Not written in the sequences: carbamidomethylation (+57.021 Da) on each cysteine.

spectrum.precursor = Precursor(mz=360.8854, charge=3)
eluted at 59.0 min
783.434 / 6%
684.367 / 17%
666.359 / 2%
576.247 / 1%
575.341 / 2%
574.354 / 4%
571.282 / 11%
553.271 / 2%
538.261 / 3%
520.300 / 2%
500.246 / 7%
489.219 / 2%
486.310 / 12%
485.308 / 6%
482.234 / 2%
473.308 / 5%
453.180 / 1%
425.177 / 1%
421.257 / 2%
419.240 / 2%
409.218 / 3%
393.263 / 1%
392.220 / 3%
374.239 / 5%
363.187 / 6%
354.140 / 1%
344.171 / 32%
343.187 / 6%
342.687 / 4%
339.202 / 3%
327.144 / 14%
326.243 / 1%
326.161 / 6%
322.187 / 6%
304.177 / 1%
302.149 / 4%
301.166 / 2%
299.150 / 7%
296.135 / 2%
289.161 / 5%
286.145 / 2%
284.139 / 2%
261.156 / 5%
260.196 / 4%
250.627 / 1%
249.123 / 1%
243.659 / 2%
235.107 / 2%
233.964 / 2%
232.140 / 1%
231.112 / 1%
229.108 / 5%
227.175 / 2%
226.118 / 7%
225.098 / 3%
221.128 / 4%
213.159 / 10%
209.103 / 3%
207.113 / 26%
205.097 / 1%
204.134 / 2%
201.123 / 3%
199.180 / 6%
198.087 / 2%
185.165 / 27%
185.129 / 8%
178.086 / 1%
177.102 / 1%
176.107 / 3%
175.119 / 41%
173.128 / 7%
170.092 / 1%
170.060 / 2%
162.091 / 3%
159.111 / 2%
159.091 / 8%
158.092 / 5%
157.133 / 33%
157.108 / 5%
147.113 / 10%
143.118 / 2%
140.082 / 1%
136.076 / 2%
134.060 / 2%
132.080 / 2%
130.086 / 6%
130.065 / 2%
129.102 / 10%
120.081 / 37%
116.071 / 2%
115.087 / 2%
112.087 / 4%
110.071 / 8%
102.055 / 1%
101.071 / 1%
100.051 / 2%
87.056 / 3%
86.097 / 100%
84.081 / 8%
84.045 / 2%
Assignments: {"147.113": "y1 +K", "363.187": "y3 +SE", "500.246": "y4 +H", "250.627": "y4++", "571.282": "y5 +A", "286.145": "y5++", "684.367": "y6 +L", "342.687": "y6++", "783.434": "y7 +V", "392.220": "y7++", "185.129": "b2 +AL", "129.102": "y1-H2O", "130.086": "y1-NH3", "482.234": "y4-H2O", "553.271": "y5-H2O", "666.359": "y6-H2O", "157.133": "a2", "296.135": "int AHS", "322.187": "int LAH", "326.243": "int LIV", "354.140": "int HSE", "409.218": "int LAHS", "421.257": "int VLAH", "425.177": "int AHSE", "84.045": "imm E-H2O", "84.081": "imm K-NH3", "86.097": "imm L/I", "102.055": "imm E", "110.071": "imm H"}
Candidates, best first: {"ALIVLAHSEK": "near certain, 99%"}
Chemical formula: C49H85N13O14 | Monoisotopic mass: 1079.6339 Da | Bond coverage: 7 of 9 | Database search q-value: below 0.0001 | Source protein: NAD(P)H dehydrogenase [quinone] 1 (Nqo1, Q64669) | Protein positions: 6-15 | Species: Mus musculus | Observed mass: 1079.634 Da | Order not fixed by the main ion series: A1-L2, S8-E9

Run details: The sample derives from Mus musculus. Conditions of this sample: genotype: wild type. Protease: trypsin. Which instrument and fragmentation? Q Exactive Plus and HCD.